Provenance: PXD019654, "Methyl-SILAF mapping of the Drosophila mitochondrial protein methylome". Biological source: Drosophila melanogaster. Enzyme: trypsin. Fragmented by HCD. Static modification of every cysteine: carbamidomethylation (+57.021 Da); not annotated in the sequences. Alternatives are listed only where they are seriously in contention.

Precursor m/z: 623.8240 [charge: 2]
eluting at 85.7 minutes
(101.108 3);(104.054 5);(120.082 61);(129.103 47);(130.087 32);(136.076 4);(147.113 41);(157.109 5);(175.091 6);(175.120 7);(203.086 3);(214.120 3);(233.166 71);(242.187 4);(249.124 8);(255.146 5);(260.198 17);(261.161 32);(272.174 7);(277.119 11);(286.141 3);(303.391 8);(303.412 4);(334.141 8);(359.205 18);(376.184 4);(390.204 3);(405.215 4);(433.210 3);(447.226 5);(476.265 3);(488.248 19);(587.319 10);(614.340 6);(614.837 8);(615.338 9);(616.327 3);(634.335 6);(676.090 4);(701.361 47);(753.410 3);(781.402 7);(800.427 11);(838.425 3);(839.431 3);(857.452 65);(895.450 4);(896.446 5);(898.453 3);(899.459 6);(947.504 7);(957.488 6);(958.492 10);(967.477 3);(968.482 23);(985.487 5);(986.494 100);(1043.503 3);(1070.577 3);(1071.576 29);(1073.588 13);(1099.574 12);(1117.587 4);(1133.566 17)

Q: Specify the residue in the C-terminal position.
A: R = arginine.

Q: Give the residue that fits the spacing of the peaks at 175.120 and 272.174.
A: A gap of 97.054 fits proline (P), residue mass 97.053.

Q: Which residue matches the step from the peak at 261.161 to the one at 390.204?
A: The interval measures 129.043 and matches glutamate (E), residue mass 129.043.

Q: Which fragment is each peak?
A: 120.082 is Imm-F, 157.109 is y1-H2O, 175.120 is y1, 214.120 is internal VN, 233.166 is a2, 249.124 is internal FE-CO, 255.146 is y2-NH3, 261.161 is b2, 272.174 is y2, 277.119 is internal FE, 286.141 is internal EGV, 334.141 is internal FEG, 359.205 is y3, 390.204 is b3, 433.210 is internal FEGV, 447.226 is b4, 488.248 is y4, 587.319 is y5, 701.361 is y6, 800.427 is y7, 857.452 is y8, 968.482 is y9-H2O, 986.494 is y9, 1133.566 is y10

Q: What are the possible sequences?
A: IFEGVNVESPR
Probability correct: 90%

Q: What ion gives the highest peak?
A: You are looking at y9 at m/z 986.494, which corresponds to the last 9 residues (EGVNVESPR), charge 1+.